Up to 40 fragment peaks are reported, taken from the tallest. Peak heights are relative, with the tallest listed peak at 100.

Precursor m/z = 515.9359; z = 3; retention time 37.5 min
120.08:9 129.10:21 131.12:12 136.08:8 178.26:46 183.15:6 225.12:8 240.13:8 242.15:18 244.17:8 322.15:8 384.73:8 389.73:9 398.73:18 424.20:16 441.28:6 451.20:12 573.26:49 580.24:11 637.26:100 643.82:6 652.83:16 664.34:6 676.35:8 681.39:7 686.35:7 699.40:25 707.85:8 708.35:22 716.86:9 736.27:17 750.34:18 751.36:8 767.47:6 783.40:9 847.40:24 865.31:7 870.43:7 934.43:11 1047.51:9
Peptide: LQEKLSPLGEEM(ox)R
Reliability: high, 99%
Mods: oxidation on M12; Chemical formula: C65H112N18O23S; Precursor mass error: -0.6 ppm; Cleavages seen: 11 of 12; From protein: Apolipoprotein A-I (APOA1, P02647); Location: 161-173; Measured neutral mass: 1544.786 Da; Residues the ladder does not order: E3-K4
Fragment matches:
225.12	b2-NH3
242.15	b2
322.15	y2
389.73	b7-H2O^2
398.73	b7^2
424.20	y7^2
451.20	y3
573.26	y5-CH4SO
580.24	y4
637.26	y5
643.82	y11-H2O^2
652.83	y11^2
681.39	b6-H2O
686.35	b12^2
699.40	b6
707.85	y12-H2O^2
708.35	y12-NH3^2
716.86	y12^2
750.34	y6
783.40	y7-CH4SO
847.40	y7
870.43	y8-CH4SO
934.43	y8
1047.51	y9

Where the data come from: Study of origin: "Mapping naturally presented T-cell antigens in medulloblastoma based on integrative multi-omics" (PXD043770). The sample under study is from Homo sapiens. No protease step here; the peptides were measured undigested. Mass spectrometer: Orbitrap Fusion Lumos. Fragmentation method: HCD.